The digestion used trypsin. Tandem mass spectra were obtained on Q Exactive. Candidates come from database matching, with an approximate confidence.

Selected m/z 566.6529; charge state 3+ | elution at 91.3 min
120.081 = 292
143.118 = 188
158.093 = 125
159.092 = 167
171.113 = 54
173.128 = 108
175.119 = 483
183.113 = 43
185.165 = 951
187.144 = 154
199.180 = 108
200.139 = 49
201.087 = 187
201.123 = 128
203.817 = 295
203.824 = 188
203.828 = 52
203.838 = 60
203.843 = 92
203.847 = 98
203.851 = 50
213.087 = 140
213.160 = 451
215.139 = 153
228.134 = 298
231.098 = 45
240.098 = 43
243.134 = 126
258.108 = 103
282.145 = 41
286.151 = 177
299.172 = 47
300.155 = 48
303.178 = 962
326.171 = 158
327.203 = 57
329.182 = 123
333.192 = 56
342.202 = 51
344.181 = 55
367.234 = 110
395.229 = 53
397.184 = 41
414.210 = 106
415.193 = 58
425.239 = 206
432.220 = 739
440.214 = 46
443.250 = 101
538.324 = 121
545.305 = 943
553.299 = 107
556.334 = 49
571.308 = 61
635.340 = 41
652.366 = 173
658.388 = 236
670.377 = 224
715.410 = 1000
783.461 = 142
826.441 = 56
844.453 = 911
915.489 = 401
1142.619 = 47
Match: VLETINLAEGLIEQR (prob. 0.99)
Elemental formula: C74H128N20O25
Calculated mass: 1696.9359 Da
Precursor error: +0.5 ppm
Cleavages seen: 13 of 14
Ions assigned:
175.119	y1
303.178	y2
432.220	y3
545.305	y4
658.388	y5
715.410	y6
844.453	y7
915.489	y8
1142.619	y10
213.160	b2
342.202	b3
443.250	b4
556.334	b5
670.377	b6
783.461	b7
158.093	y1-NH3
286.151	y2-NH3
414.210	y3-H2O
415.193	y3-NH3
826.441	y7-H2O
425.239	b4-H2O
538.324	b5-H2O
652.366	b6-H2O
185.165	a2
143.118	int GL-CO
171.113	int GL
187.144	int TI-CO
200.139	int IN-CO
201.087	int AE
213.087	int ET-H2O
215.139	int TI
228.134	int IN
231.098	int ET
240.098	int EQ-H2O
243.134	int LE
258.108	int EQ
282.145	int EGL-H2O
299.172	int NLA
300.155	int EGL
326.171	int LET-H2O
329.182	int TIN
344.181	int LET